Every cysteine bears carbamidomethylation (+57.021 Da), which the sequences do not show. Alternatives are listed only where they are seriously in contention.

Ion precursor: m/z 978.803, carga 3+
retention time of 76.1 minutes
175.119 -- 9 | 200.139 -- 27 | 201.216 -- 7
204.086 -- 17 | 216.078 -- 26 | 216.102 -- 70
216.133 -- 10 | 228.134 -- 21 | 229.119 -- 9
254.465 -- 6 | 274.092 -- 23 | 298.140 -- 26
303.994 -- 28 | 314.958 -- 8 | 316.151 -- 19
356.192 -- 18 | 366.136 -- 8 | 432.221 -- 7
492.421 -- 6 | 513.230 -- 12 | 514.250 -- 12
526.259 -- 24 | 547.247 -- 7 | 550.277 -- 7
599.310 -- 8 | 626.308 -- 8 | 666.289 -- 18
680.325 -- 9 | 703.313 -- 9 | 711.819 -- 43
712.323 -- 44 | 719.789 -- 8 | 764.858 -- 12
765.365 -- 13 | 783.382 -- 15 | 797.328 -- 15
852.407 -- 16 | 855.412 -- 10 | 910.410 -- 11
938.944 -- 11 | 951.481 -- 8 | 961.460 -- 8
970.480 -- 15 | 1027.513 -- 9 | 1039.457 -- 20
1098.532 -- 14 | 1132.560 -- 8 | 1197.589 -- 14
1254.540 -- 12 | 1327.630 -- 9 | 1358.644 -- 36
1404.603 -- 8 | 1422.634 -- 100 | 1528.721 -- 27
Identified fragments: 175.119 y1; 432.221 y3; 666.289 y5; 797.328 y6; 910.410 y7; 1039.457 y8; 1254.540 y10; 1422.634 y12; 711.819 y12(2+); 228.134 b2; 356.192 b3; 970.480 b9; 1027.513 b10; 1098.532 b11; 1197.589 b12; 1358.644 y12-CH4SO; 1404.603 y12-H2O; 703.313 y12-NH3(2+); 526.259 b5-H2O; 200.139 a2; 229.119 VE internal; 298.140 VES-H2O internal; 316.151 VES internal; 513.230 PASQE internal; 712.323 y12(2+)+i
Proposed peptides:
1. NIQSTPESLGAVESVPASQEIMSM[Oxidation]QER | probable
Theoretical neutral mass: 2933.3747 Da; Share of listed intensity explained: 57%; Source protein: Nesprin-2 (SYNE2, F1MF78); Taxon: Bos taurus; Stretches of unproven order: N1-I2, S4-L9, E13-V15, P16-A17, S18-Q19, S23-M24, Q25-E26

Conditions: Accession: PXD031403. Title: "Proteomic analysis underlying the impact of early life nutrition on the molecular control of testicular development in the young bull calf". This one is from Bos taurus. Sample conditions: material: testes parenchyma. Peptides were produced with trypsin as the protease. These are HCD spectra acquired on Q Exactive.